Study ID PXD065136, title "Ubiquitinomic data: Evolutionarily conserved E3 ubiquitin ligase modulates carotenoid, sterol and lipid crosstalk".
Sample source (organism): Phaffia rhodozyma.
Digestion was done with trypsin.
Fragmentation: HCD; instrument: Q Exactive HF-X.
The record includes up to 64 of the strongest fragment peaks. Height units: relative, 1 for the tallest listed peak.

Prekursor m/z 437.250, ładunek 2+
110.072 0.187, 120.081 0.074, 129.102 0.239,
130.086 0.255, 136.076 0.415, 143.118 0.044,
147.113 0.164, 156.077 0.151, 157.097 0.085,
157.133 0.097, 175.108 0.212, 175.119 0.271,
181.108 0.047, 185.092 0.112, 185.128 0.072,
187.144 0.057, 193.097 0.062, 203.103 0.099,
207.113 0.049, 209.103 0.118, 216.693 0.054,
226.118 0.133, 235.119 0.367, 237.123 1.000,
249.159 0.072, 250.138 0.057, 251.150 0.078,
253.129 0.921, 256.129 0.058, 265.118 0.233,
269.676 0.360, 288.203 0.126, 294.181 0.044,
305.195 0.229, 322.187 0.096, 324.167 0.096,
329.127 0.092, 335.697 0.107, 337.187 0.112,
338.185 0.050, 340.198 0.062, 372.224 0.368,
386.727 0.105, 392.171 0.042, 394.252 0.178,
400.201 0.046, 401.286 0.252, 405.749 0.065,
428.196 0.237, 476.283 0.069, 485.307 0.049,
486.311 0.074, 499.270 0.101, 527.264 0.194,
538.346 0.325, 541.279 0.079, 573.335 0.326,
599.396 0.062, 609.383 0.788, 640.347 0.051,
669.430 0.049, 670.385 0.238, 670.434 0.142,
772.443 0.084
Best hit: TYAHLLR
P(correct): 0.99
Other possibilities: none in contention
Explained intensity: 40% | Backbone bonds with an ion: 6 of 6 | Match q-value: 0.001 | Species: Phaffia rhodozyma
Assigned peaks:
110.072 0.187 imm. H, 120.081 0.074 ?, 129.102 0.239 ?,
130.086 0.255 ?, 136.076 0.415 imm. Y, 143.118 0.044 ?,
147.113 0.164 ?, 156.077 0.151 ?, 157.097 0.085 ?,
157.133 0.097 ?, 175.108 0.212 ?, 175.119 0.271 y1,
181.108 0.047 ?, 185.092 0.112 ?, 185.128 0.072 ?,
187.144 0.057 ?, 193.097 0.062 ?, 203.103 0.099 ?,
207.113 0.049 ?, 209.103 0.118 ?, 216.693 0.054 ?,
226.118 0.133 ?, 235.119 0.367 ?, 237.123 1.000 a2,
249.159 0.072 ?, 250.138 0.057 ?, 251.150 0.078 ?,
253.129 0.921 ?, 256.129 0.058 ?, 265.118 0.233 b2,
269.676 0.360 y4^2, 288.203 0.126 y2, 294.181 0.044 ?,
305.195 0.229 y5^2, 322.187 0.096 int. AHL, 324.167 0.096 ?,
329.127 0.092 ?, 335.697 0.107 ?, 337.187 0.112 ?,
338.185 0.050 ?, 340.198 0.062 ?, 372.224 0.368 ?,
386.727 0.105 y6^2, 392.171 0.042 ?, 394.252 0.178 ?,
400.201 0.046 ?, 401.286 0.252 y3, 405.749 0.065 ?,
428.196 0.237 ?, 476.283 0.069 ?, 485.307 0.049 ?,
486.311 0.074 ?, 499.270 0.101 ?, 527.264 0.194 ?,
538.346 0.325 y4, 541.279 0.079 ?, 573.335 0.326 ?,
599.396 0.062 ?, 609.383 0.788 y5, 640.347 0.051 ?,
669.430 0.049 ?, 670.385 0.238 ?, 670.434 0.142 ?,
772.443 0.084 y6